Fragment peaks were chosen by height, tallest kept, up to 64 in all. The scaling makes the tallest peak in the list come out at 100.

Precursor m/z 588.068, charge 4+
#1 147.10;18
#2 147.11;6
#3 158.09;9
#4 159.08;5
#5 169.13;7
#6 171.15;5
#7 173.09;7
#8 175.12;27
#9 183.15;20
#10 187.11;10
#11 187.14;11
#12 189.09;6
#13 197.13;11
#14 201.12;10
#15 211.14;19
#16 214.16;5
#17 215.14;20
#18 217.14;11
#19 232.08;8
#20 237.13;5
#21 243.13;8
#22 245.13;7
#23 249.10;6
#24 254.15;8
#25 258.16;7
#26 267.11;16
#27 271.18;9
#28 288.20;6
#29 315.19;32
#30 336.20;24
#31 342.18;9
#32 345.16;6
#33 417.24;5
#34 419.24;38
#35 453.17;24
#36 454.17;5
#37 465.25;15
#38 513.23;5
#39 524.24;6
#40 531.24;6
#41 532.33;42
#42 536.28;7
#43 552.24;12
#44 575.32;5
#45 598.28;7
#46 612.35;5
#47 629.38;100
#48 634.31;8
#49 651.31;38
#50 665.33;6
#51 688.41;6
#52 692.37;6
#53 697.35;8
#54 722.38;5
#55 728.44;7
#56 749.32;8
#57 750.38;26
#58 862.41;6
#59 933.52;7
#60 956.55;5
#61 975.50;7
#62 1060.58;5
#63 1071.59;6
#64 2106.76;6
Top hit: VVHEADVLGTEKDVEVPLMIR
P(correct): 99%
PTMs: none
Formula: C103H173N27O33S
Backbone bonds with an ion: 13 of 20
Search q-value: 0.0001
Source protein: Puromycin N-acetyltransferase (MMYC01_209073, A0A175VXE8)
Protein positions: 195-215
Measured neutral mass: 2348.243 Da
Identified fragments:
ion	m/z
y1	175.12
y2	288.20
y3	419.24
y4	532.33
y5	629.38
y5^2+	315.19
y6	728.44
y9	1071.59
b3	336.20
b4	465.25
b5	536.28
b6	651.31
b7	750.38
b13^2+	697.35
y1-17	158.09
y2-17	271.18
y5-17	612.35
a2	171.15
a7	722.38
int(GT)	159.08
int(VP-28)	169.13
int(PL-28)	183.15
int(VP)	197.13
int(PL)	211.14
int(LM-28)	217.14
int(VH)	237.13
int(LM)	245.13
int(HE-18)	249.10
int(HE)	267.11
int(PLM)	342.18
int(HEAD)	453.17

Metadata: The biological material was derived from Madurella mycetomatis. The sample was digested using trypsin. Precursors were fragmented using HCD; instrument: Q Exactive.